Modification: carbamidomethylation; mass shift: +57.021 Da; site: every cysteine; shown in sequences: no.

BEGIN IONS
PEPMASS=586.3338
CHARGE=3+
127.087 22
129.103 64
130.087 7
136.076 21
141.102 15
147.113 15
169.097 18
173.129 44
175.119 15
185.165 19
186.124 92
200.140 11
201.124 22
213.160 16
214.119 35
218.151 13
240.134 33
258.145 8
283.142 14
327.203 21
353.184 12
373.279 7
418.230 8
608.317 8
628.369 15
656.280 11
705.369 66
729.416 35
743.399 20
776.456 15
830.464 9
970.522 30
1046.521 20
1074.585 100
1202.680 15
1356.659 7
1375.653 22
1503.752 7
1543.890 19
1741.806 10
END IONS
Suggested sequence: NVLVEKPFTPTIAEAK
Confidence: 0.50
Runners-up: NVLVEKPFTPTLAEAK 0.50
Peak labels (best match): y10 at 1074.585 | a2 at 186.124 | y1-H2O at 129.103 | y7 at 729.416 | b2 at 214.119 | internal EK-H2O at 240.134 | y2-NH3 at 201.124 | b3 at 327.203 | internal VL-CO at 185.165 | internal VL at 213.160 | y1 at 147.113 | y11 at 1202.680 | y2 at 218.151 | y2-H2O at 200.140 | y8 at 830.464 | internal EK at 258.145 | y4 at 418.230 | y1-NH3 at 130.087

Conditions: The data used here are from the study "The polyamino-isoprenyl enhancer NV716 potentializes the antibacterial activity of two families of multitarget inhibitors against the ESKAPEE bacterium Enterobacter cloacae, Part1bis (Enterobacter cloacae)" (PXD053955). Origin (species): Enterobacter cloacae. Conditions of this sample: strain: ATCC 23355; material: cell lysate; extract: streptavidin enrichment of click-labelled proteins. Proteolysis was carried out with trypsin. The instrument in this experiment was Q Exactive Plus. Note that fragments of known charge are reported as if singly charged.